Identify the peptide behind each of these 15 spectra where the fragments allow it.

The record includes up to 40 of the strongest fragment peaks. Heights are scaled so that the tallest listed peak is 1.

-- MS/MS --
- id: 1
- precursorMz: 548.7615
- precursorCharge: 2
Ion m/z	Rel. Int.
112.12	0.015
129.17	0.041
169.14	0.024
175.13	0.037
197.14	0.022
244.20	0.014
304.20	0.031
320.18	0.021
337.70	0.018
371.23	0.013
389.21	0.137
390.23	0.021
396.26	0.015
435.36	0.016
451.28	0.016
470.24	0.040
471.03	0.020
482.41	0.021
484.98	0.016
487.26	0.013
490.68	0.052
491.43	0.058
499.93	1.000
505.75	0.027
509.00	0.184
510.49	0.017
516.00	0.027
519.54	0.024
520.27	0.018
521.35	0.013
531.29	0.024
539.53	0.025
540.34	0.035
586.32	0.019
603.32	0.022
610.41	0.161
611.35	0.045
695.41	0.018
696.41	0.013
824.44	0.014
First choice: RSSEAPT[Phospho]IR (prob. 60%); or RSS[Phospho]EAPTIR (prob. 30%); or RS[Phospho]SEAPTIR (prob. 5%)
Same sequence; the site is what is uncertain.
Labelled peaks, assuming the first:
499.93,precursor-H3PO4^2
610.41,b6-H2O
129.17,a1
175.13,y1
539.53,y5-H3PO4
531.29,b5
824.44,b8-H3PO4
371.23,y3-H3PO4

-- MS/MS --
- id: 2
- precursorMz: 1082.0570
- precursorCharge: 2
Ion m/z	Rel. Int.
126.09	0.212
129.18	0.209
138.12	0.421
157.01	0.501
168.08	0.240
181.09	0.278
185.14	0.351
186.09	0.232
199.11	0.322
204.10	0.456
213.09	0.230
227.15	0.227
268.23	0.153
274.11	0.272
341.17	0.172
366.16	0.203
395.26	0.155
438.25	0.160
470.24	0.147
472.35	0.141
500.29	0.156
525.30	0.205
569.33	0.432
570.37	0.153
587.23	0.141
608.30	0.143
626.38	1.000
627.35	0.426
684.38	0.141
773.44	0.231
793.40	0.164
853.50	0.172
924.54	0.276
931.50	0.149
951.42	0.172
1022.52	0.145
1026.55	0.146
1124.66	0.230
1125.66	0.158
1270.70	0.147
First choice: no confident match

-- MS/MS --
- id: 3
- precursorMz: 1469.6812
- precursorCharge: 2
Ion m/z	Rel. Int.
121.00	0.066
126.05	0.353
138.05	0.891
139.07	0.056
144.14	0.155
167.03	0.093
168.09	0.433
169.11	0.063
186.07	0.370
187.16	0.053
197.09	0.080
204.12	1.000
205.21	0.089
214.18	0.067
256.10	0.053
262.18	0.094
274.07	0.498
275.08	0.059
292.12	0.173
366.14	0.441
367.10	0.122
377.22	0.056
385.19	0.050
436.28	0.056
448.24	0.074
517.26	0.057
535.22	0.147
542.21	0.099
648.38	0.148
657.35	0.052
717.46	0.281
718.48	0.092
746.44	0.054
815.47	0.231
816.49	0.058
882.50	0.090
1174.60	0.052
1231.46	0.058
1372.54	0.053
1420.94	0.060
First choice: unidentified

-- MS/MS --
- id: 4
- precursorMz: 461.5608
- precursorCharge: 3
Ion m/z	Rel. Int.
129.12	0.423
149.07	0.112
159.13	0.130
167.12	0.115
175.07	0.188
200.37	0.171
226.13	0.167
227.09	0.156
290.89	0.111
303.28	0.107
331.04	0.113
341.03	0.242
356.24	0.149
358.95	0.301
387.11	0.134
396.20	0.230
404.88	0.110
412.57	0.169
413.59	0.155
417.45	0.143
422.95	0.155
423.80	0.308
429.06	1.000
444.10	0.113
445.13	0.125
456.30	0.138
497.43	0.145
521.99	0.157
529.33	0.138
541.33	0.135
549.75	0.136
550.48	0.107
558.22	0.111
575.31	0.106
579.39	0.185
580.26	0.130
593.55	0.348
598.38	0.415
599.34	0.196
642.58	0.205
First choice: VSGSQPS[Phospho]ILTASR (prob. 45%); or VSGS[Phospho]QPSILTASR (prob. 30%); or VSGSQPSILT[Phospho]ASR (prob. 15%)
Same sequence; the site is what is uncertain.
Labelled peaks, assuming the first:
429.06,precursor-H3PO4^3
593.55,y12-H3PO4^2
642.58,y12^2
175.07,y1
226.13,b3-H2O
529.33,y5-H2O
159.13,a2
331.04,b4 or y6^2

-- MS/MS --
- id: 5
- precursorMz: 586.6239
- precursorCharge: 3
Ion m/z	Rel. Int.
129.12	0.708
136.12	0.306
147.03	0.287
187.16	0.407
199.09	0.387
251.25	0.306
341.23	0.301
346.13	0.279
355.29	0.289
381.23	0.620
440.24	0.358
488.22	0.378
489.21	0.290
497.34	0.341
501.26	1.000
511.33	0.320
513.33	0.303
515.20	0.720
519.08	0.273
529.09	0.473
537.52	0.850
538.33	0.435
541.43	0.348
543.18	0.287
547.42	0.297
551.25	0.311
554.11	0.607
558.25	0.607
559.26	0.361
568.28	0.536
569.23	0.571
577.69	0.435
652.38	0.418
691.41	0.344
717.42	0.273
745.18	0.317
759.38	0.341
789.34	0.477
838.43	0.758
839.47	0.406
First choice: T[Phospho]RSPSPTLGESLAPHK (prob. 50%); or TRSPS[Phospho]PTLGESLAPHK (prob. 20%); or TRS[Phospho]PSPTLGESLAPHK (prob. 20%); or TRSPSPT[Phospho]LGESLAPHK (prob. 10%)
Same sequence; the site is what is uncertain.
Species: Homo sapiens
Labelled peaks, assuming the first:
838.43,y8
129.12,y1-H2O
381.23,y3
554.11,precursor-H3PO4^3
789.34,y15^2 or b7-H2O
652.38,y6
839.47,y8 13C
440.24,b9-H3PO4^2
511.33,b5-H3PO4
547.42,y5-H2O
355.29,b7-H3PO4^2
147.03,y1

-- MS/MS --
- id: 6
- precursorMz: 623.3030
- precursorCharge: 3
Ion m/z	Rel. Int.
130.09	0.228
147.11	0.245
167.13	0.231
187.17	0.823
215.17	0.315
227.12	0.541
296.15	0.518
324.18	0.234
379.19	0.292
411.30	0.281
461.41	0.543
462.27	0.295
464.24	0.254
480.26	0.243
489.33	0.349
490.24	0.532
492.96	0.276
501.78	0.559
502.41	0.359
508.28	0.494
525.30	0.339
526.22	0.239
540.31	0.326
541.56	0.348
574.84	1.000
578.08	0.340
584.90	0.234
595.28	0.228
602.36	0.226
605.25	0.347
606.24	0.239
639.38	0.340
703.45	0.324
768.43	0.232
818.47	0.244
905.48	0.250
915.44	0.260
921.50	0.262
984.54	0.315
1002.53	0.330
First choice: TIT[Phospho]LEVEPSDTIENVK (prob. 80%); or T[Phospho]ITLEVEPSDTIENVK (prob. 20%)
Same sequence; the site is what is uncertain.
Labelled peaks, assuming the first:
187.17,a2
501.78,y9^2
489.33,y4
639.38,b6-H3PO4
1002.53,y9
540.31,b5-H3PO4
703.45,y6
215.17,b2
411.30,b4-H3PO4
492.96,y9-H2O^2
905.48,y8
147.11,y1
818.47,y7
584.90,b11-H3PO4^2
768.43,b7-H3PO4
130.09,y1-NH3
602.36,y5

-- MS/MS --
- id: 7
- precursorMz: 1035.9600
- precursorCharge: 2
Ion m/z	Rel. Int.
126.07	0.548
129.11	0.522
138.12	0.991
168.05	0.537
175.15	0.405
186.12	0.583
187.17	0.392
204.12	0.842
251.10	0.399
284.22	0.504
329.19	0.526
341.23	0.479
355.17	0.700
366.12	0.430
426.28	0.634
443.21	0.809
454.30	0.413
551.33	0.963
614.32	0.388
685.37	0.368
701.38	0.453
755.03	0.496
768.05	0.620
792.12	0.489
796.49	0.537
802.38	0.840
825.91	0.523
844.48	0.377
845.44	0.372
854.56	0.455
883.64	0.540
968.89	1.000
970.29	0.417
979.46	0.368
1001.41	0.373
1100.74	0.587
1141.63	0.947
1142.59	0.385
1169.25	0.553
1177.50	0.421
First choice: no reliable match

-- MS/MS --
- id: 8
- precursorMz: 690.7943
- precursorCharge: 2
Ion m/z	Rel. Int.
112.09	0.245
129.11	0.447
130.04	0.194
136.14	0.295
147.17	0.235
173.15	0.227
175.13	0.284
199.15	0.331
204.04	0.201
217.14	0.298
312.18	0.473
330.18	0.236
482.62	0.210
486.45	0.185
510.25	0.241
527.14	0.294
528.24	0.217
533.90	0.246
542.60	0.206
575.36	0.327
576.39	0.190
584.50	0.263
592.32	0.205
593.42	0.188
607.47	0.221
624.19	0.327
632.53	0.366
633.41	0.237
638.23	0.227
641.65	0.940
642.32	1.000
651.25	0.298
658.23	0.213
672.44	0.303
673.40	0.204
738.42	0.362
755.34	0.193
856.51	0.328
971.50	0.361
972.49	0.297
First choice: S[Phospho]ELDTIDSQHR (prob. 98%)
Theoretical neutral mass: 1379.5718 Da
Matched intensity: 42%
Species: Homo sapiens
Labelled peaks:
642.32,y5
641.65,precursor-H3PO4^2
312.18,y2 or b3-H3PO4
971.50,y8
199.15,b2-H3PO4
856.51,y7
527.14,y4
175.13,y1
533.90,y9-H2O^2
510.25,y4-NH3
607.47,y10^2
755.34,y6
486.45,y8^2

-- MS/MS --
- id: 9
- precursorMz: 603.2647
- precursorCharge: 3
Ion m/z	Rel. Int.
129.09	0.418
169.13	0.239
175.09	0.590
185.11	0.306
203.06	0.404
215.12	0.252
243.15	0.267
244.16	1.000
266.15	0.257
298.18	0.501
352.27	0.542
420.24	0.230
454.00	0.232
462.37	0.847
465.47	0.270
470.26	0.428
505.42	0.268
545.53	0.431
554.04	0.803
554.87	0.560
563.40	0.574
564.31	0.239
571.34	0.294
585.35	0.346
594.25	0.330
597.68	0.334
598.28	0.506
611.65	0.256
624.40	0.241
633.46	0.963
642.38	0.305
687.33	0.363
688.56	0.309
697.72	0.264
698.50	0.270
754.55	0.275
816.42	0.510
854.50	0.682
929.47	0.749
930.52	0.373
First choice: no confident match

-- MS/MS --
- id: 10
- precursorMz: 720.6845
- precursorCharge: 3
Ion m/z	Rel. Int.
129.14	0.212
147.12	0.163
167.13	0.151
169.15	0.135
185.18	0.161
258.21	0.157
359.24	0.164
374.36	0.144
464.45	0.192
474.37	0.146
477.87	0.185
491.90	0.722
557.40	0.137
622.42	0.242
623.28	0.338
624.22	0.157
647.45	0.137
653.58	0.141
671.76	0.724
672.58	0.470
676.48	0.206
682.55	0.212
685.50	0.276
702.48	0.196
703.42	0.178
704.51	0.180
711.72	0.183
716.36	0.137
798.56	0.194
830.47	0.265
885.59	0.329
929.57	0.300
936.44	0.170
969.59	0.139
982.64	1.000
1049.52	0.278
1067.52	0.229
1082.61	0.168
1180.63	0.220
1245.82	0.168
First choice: no peptide assigned

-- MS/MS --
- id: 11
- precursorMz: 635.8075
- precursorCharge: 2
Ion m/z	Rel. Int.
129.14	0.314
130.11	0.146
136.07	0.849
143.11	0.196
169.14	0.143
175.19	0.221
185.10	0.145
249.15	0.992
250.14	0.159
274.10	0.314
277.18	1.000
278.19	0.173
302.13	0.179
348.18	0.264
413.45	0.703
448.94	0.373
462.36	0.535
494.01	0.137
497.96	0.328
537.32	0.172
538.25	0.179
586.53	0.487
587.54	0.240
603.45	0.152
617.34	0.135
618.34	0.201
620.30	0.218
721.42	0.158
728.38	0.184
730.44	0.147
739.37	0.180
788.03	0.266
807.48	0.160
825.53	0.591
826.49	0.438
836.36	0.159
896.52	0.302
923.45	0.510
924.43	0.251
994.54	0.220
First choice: no reliable match

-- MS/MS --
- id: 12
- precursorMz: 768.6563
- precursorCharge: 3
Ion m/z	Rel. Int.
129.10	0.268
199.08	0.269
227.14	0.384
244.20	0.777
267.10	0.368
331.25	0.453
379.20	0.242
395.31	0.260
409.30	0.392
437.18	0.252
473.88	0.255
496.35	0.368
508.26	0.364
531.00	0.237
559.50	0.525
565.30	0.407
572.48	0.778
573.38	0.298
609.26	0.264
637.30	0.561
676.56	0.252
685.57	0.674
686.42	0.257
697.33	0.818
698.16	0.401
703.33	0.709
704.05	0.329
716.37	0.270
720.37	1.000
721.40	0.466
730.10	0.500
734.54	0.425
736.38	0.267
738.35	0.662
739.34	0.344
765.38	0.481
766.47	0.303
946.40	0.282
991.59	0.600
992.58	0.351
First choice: none found

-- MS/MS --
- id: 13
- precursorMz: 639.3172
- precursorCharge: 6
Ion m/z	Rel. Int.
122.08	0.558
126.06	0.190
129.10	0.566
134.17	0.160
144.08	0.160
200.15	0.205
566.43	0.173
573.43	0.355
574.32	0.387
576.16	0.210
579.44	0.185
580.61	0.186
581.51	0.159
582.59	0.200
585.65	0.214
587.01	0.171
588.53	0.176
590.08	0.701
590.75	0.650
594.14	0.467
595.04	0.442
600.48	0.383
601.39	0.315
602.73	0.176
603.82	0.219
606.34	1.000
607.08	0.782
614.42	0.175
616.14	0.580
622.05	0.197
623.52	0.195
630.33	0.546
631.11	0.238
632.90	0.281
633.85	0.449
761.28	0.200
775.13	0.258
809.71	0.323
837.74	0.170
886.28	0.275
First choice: no peptide assigned

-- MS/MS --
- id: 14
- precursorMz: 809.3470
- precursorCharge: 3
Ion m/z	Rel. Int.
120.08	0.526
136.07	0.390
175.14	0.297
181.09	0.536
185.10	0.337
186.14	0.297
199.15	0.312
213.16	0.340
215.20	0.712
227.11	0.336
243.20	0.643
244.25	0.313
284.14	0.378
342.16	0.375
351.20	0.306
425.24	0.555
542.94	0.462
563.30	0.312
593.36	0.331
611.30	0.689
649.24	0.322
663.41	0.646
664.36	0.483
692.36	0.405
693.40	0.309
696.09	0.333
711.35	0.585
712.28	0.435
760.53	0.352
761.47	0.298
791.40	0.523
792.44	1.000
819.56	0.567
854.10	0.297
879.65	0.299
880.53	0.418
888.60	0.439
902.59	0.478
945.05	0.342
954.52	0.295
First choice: ELVLS[Phospho]S[Phospho]PEDLTQDFEEMKR (prob. 80%); or ELVLS[Phospho]SPEDLT[Phospho]QDFEEMKR (prob. 10%); or ELVLSS[Phospho]PEDLT[Phospho]QDFEEMKR (prob. 10%)
Same sequence; the site is what is uncertain.
Species: Homo sapiens
Labelled peaks, assuming the first:
215.20,a2
243.20,b2
819.56,y13^2
120.08,imm(F)
692.36,y5
342.16,b3
649.24,y10^2
563.30,y4
175.14,y1
854.10,y14-H3PO4^2
954.52,y7

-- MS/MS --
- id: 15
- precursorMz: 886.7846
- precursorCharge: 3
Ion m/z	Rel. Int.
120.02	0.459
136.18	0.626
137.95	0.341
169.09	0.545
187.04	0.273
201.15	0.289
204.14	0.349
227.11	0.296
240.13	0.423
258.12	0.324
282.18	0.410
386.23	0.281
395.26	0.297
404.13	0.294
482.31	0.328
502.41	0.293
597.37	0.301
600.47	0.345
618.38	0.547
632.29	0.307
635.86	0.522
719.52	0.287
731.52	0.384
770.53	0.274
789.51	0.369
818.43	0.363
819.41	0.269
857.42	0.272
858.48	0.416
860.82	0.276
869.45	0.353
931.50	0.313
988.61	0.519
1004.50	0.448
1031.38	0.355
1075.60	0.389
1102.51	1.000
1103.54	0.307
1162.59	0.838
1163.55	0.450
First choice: AVDHINS[Phospho]TIAPALISSGLSVVEQEK (prob. 70%); or AVDHINST[Phospho]IAPALISSGLSVVEQEK (prob. 25%)
Same sequence; the site is what is uncertain.
Species: Homo sapiens
Labelled peaks, assuming the first:
1102.51,b10
1162.59,y11
635.86,b12^2
988.61,y9
1163.55,y11 13C
1004.50,b10-H3PO4
1075.60,y10
731.52,y6
818.43,y7
1031.38,b9
600.47,b11^2
258.12,a3
931.50,y8
632.29,y5
1103.54,b10 13C
395.26,a4
404.13,y3
386.23,y3-H2O
857.42,y24-H2O^3 or y24-NH3^3

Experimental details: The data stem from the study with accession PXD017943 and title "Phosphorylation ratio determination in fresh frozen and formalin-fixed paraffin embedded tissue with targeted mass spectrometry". The analysed material came from Homo sapiens. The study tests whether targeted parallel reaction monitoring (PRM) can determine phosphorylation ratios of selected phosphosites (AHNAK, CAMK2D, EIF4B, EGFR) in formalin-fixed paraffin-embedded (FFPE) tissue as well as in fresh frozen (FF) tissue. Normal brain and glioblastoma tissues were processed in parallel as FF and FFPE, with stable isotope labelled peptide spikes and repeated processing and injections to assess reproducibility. The peptides were measured on Orbitrap Fusion Lumos. The fragment scans are low resolution (about ±0.5 m/z).